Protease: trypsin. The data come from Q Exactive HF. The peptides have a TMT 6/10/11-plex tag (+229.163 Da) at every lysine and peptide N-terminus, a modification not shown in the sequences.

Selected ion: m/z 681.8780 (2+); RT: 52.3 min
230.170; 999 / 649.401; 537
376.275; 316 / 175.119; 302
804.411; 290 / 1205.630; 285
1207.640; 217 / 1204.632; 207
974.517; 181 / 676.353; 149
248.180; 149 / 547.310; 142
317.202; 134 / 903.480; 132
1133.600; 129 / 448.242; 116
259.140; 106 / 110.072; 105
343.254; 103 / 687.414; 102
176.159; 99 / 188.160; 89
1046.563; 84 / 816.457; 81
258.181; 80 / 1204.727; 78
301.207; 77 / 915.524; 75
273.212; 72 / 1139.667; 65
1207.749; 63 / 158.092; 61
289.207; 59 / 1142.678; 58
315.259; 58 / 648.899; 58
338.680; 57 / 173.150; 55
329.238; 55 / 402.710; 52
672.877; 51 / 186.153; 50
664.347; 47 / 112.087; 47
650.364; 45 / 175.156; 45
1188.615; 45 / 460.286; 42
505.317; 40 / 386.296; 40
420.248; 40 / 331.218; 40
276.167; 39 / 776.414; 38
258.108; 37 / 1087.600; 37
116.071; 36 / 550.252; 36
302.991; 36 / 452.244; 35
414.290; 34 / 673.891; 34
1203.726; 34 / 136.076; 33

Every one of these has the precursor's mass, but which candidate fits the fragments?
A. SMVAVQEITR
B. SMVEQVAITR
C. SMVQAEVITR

The answer is B, SMVEQVAITR.

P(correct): 0.99
Peaks accounted for:
230.170	tag ion
175.119	y1
804.411	b5
974.517	b7
676.353	b4
547.310	b3
317.202	b1
903.480	b6
448.242	b2
259.140	y2-NH3
687.414	y6
1046.563	y9
816.457	y7
915.524	y8
158.092	y1-NH3
289.207	a1
672.877	parent-H2O++
112.087	R-NH3 immonium
460.286	y4
420.248	a2
276.167	y2
776.414	a5
1087.600	b8